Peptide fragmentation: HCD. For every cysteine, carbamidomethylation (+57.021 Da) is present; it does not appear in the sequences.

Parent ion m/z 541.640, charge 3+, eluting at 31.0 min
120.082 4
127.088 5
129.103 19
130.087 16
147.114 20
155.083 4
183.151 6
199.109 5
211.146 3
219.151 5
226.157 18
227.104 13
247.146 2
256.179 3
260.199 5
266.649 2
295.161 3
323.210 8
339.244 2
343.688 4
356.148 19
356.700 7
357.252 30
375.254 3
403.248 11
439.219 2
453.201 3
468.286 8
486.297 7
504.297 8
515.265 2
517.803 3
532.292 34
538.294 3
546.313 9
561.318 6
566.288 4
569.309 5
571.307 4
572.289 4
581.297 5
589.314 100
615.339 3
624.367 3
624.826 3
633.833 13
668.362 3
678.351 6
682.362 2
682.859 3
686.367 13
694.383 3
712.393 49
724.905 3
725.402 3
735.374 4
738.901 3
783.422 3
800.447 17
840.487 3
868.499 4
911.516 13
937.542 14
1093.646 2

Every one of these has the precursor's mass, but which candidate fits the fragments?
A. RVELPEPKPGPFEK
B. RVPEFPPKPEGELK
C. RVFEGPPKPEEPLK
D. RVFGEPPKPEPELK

Choice C, RVFEGPPKPEEPLK. Matched fragment ions of the b and y series: 3 for A, 8 for B, 25 for C and 20 for D.

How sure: 99%
Peak assignments: 147.114 (y(1)) | 260.199 (y(2)) | 357.252 (y(3)) | 486.297 (y(4)) | 615.339 (y(5)) | 712.393 (y(6)) | 356.700 (y(6)++) | 840.487 (y(7)) | 937.542 (y(8)) | 517.803 (y(9)++) | 546.313 (y(10)++) | 256.179 (b(2)) | 403.248 (b(3)) | 532.292 (b(4)) | 266.649 (b(4)++) | 589.314 (b(5)) | 295.161 (b(5)++) | 686.367 (b(6)) | 343.688 (b(6)++) | 783.422 (b(7)) | 911.516 (b(8)) | 569.309 (b(10)++) | 633.833 (b(11)++) | 682.362 (b(12)++) | 738.901 (b(13)++) | 129.103 (y(1)-H2O) | 130.087 (y(1)-NH3) | 339.244 (y(3)-H2O) | 468.286 (y(4)-H2O) | 694.383 (y(6)-H2O) | 724.905 (y(13)-H2O++) | 515.265 (b(4)-NH3) | 571.307 (b(5)-H2O) | 572.289 (b(5)-NH3) | 668.362 (b(6)-H2O) | 624.826 (b(11)-H2O++) | 375.254 (a(3)) | 504.297 (a(4)) | 561.318 (a(5)) | 127.088 (internal-GP-CO) | 155.083 (internal-GP) | 183.151 (internal-PL-CO) | 199.109 (internal-PE-CO) | 211.146 (internal-PL) | 219.151 (internal-VF-CO) | 226.157 (internal-PK) | 227.104 (internal-PE) | 247.146 (internal-VF) | 323.210 (internal-PPK) | 356.148 (internal-PEE) | 453.201 (internal-PEEP) | 566.288 (internal-PEEPL) | 581.297 (internal-PKPEE) | 678.351 (internal-PPKPEE) | 120.082 (immonium F) | 682.859 (b(12)++ 13C) | 725.402 (y(13)-H2O++ 13C)